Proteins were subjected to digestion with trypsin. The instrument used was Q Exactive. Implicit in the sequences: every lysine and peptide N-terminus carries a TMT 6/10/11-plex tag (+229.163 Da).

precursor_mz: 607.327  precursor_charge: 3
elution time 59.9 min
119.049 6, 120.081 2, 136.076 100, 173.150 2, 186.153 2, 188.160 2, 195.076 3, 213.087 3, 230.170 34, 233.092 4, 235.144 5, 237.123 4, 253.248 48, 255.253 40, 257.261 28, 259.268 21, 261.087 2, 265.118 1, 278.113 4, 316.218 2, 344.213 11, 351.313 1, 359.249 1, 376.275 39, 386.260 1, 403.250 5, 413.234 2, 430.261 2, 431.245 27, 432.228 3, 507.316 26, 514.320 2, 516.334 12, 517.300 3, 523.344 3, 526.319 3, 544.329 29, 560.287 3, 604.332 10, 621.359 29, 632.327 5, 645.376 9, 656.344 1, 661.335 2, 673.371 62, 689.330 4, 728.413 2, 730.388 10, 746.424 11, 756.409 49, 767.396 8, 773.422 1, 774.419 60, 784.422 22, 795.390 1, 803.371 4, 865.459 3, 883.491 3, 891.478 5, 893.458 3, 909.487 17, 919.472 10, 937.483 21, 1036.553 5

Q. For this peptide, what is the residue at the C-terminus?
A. K, lysine.

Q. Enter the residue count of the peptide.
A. It has 11 residues.

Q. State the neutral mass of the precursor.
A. Applying (m/z − 1.00728) × 3 yields 1818.959 Da.

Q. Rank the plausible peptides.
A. {"NSLETYVYNMK": "confident"}

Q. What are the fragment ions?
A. 376.28 -> y1, 507.32 -> y2, 621.36 -> y3, 784.42 -> y4, 883.49 -> y5, 344.21 -> b1, 431.25 -> b2, 544.33 -> b3, 673.37 -> b4, 774.42 -> b5, 937.48 -> b6, 1036.55 -> b7, 359.25 -> y1-NH3, 604.33 -> y3-NH3, 767.40 -> y4-NH3, 413.23 -> b2-H2O, 526.32 -> b3-H2O, 656.34 -> b4-NH3, 756.41 -> b5-H2O, 919.47 -> b6-H2O, 316.22 -> a1, 403.25 -> a2, 516.33 -> a3, 645.38 -> a4, 746.42 -> a5, 909.49 -> a6, 237.12 -> TY-CO internal, 265.12 -> TY internal, 278.11 -> YN internal, 136.08 -> immonium Y, 230.17 -> tag ion

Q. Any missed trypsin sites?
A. Missed sites: 0.